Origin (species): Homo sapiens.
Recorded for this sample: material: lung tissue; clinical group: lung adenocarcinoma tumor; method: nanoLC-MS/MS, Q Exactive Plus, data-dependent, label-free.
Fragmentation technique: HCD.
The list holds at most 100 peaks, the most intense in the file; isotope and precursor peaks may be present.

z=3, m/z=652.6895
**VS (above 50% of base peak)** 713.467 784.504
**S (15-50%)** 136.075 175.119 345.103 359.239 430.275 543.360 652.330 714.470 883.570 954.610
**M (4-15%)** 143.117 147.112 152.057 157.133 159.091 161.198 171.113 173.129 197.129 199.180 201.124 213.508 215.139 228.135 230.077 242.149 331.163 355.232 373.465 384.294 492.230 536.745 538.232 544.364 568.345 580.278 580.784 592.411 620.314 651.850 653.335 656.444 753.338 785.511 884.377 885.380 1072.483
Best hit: NDDIQGTASVAVAGILAALR selected as M+1
Confidence in the match: 90%
Modified residues: none
Monoisotopic mass: 1954.0484 Da
Share of listed intensity explained: 65%
Interpreted peaks: 175.119 -> y1, 359.239 -> y3, 430.275 -> y4, 543.360 -> y5, 656.444 -> y6, 713.467 -> y7, 784.504 -> y8, 883.570 -> y9, 954.610 -> y10, 230.077 -> b2, 345.103 -> b3, 1072.483 -> b11, 884.377 -> b9-H2O, 143.117 -> int(VA-CO), 171.113 -> int(VA), 228.135 -> int(VAG), 242.149 -> int(IQ), 355.232 -> int(AGIL), 544.364 -> y5 13C, 714.470 -> y7 13C, 785.511 -> y8 13C, 885.380 -> b9-H2O 13C